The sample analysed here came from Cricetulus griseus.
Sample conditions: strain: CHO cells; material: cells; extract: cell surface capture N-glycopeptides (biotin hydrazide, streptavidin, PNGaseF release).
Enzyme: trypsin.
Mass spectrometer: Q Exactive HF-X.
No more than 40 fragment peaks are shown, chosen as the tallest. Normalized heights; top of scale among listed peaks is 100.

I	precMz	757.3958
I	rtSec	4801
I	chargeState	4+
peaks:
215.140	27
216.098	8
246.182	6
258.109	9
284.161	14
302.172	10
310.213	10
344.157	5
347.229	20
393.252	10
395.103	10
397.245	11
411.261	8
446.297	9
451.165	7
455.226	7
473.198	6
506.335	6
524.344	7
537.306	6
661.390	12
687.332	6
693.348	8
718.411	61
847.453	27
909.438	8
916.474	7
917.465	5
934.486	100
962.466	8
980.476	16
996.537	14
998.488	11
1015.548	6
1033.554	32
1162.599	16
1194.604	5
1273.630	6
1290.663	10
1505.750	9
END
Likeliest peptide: TLSIYN(+0.98)FSAPVLTLSQQEVSEGSQVTVK
Assignment confidence: fairly high, 95%
PTMs: deamidation on N6; Chemical formula: C134H216N32O47; Calculated mass: 3025.5496 Da; Share of listed intensity explained: 87%; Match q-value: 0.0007; Organism: Cricetulus griseus; Order not shown by the fragments: T1-L2, I4-N6, F7-A9, P10-V11, L12-L14, S15-Q16, S23-Q24, V27-K28
Annotated peaks:
| m/z | ion |
|---|---|
| 246.182 | y2 |
| 347.229 | y3 |
| 446.297 | y4 |
| 661.390 | y6 |
| 718.411 | y7 |
| 847.453 | y8 |
| 934.486 | y9 |
| 1033.554 | y10 |
| 1162.599 | y11 |
| 1290.663 | y12 |
| 1505.750 | y14 |
| 215.140 | b2 |
| 302.172 | b3 |
| 693.348 | b6 |
| 998.488 | b9 |
| 1194.604 | b11 |
| 916.474 | y9-H2O |
| 917.465 | y9-NH3 |
| 1015.548 | y10-H2O |
| 1273.630 | y12-NH3 |
| 284.161 | b3-H2O |
| 397.245 | b4-H2O |
| 909.438 | b8-H2O |
| 980.476 | b9-H2O |
| 216.098 | int SQ |
| 258.109 | int QE |
| 310.213 | int PVL |
| 344.157 | int SQQ |
| 411.261 | int PVLT |
| 473.198 | int SQQE |
| 524.344 | int PVLTL |